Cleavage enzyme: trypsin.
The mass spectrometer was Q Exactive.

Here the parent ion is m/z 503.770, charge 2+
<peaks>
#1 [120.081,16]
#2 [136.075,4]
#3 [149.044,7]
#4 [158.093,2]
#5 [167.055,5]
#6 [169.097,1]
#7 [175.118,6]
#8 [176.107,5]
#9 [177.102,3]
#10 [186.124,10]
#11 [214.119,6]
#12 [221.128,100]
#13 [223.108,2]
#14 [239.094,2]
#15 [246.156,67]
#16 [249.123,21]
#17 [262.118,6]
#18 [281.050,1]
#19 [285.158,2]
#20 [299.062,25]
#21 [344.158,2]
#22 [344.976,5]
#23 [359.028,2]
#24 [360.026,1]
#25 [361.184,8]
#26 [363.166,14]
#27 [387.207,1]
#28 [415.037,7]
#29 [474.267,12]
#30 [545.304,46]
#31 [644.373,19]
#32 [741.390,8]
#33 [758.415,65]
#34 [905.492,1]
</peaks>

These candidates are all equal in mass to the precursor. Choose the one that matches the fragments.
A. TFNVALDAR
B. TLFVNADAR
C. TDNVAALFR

Chosen: A (TFNVALDAR).

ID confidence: almost certain
Labelled peaks:
* 120.08 = F immonium
* 158.09 = y1-NH3
* 175.12 = y1
* 186.12 = int NV-CO
* 214.12 = int NV
* 221.13 = a2
* 246.16 = y2
* 249.12 = b2
* 262.12 = int FN
* 285.16 = int NVA
* 344.16 = y3-NH3
* 361.18 = y3
* 363.17 = b3
* 474.27 = y4
* 545.30 = y5
* 644.37 = y6
* 741.39 = y7-NH3
* 758.42 = y7
* 905.49 = y8